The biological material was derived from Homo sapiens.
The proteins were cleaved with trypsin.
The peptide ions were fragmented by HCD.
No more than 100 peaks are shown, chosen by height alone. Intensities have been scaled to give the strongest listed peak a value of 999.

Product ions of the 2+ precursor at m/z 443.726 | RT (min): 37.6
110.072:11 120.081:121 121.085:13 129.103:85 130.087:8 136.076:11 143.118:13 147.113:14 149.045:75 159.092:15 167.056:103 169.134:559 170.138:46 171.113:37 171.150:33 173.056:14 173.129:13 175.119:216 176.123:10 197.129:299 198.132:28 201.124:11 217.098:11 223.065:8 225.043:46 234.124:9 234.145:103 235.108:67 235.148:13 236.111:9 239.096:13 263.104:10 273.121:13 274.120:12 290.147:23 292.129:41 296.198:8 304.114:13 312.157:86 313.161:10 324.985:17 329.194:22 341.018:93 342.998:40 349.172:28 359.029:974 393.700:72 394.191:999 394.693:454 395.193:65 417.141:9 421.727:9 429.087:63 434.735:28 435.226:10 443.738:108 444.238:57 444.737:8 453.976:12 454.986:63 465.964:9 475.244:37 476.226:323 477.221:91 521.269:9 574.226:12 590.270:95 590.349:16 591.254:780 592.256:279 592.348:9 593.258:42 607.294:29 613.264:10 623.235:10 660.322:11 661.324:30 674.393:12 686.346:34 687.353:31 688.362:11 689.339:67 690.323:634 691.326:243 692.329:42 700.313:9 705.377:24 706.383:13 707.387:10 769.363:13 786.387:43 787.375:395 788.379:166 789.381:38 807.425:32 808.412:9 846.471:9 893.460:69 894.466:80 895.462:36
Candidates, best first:
* VPVDWN[Deamidated]R (0.99)
PTMs: deamidation on N6
Formula: C40H59N11O12
Monoisotopic mass: 885.4345 Da
Explained intensity: 63%
Cleavages seen: 6 of 6
Species: Homo sapiens
Precursor neutral mass: 885.437 Da
Residues the ladder does not order: none
Peaks accounted for: 159.092 (immonium W), 169.134 (a2+), 170.138 (a2+ 13C), 175.119 (y1+), 176.123 (y1+ 13C), 197.129 (b2+), 198.132 (b2+ 13C), 273.121 (y2-NH3+), 290.147 (y2+), 296.198 (b3+), 312.157 (PVD internal), 313.161 (PVD internal 13C), 394.191 (y6++), 394.693 (y6++ 13C), 395.193 (y6++ 13C2), 417.141 (DWN[Deamidated] internal), 476.226 (y3+), 574.226 (y4-NH3+), 591.254 (y4+), 592.256 (y4+ 13C), 593.258 (y4+ 13C2), 613.264 (PVDWN[Deamidated] internal), 690.323 (y5+), 691.326 (y5+ 13C), 692.329 (y5+ 13C2), 769.363 (y6-H2O+), 787.375 (y6+), 788.379 (y6+ 13C), 789.381 (y6+ 13C2)